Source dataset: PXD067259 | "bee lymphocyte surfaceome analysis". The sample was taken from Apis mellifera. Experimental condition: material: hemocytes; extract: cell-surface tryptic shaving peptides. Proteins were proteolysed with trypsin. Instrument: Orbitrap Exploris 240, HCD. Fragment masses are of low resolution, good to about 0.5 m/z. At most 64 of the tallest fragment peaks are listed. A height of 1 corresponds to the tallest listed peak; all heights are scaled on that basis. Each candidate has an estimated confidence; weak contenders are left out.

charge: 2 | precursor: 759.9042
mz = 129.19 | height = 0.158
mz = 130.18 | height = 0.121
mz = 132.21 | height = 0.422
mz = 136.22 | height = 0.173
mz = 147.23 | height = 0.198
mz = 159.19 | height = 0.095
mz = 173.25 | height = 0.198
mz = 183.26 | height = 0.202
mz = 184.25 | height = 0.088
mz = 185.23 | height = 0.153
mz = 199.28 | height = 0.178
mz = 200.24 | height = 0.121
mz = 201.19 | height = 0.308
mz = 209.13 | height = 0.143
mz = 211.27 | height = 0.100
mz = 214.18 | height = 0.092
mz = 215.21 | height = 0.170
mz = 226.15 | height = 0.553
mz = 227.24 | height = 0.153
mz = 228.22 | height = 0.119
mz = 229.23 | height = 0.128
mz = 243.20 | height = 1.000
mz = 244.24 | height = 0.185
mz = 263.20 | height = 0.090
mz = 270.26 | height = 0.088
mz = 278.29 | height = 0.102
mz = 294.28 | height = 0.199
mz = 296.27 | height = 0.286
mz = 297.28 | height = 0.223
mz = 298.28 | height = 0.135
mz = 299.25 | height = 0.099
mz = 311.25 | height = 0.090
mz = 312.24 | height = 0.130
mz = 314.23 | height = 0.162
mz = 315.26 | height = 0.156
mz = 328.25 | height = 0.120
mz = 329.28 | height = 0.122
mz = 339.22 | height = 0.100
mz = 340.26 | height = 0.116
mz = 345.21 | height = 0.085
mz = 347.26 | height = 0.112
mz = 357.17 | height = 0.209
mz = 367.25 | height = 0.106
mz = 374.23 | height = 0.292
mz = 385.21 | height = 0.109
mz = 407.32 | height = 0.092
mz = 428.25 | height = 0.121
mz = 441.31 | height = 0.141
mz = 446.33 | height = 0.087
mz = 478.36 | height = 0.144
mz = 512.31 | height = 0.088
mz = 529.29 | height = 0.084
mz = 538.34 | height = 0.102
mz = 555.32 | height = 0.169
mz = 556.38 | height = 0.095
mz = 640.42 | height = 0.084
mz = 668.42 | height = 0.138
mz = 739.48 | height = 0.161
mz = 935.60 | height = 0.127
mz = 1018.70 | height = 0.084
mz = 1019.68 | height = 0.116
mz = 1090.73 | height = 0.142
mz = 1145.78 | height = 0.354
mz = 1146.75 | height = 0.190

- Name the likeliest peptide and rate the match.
  - NQMPLTENIALFK - 99%

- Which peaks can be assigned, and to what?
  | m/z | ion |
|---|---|
| 129.19 | y1-18 |
| 147.23 | y1 |
| 215.21 | a2 |
| 226.15 | b2-17 |
| 243.20 | b2 |
| 294.28 | y2 |
| 357.17 | b3-17 |
| 374.23 | b3 |
| 407.32 | y3 |
| 478.36 | y4 |
| 668.42 | b6-17 |
| 935.60 | y8 |
| 1145.78 | y10 |
| 1146.75 | y10 iso1 |

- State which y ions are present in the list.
  y1, y2, y3, y4, y8 and y10.

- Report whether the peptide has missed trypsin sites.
  No, none.

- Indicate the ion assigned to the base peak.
  m/z 243.20: b2, the first 2 residues (NQ), charge 1+.

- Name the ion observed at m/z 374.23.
  Ion: b3. m/z: 374.23. Corresponds to the first 3 residues (NQM), charge 1+.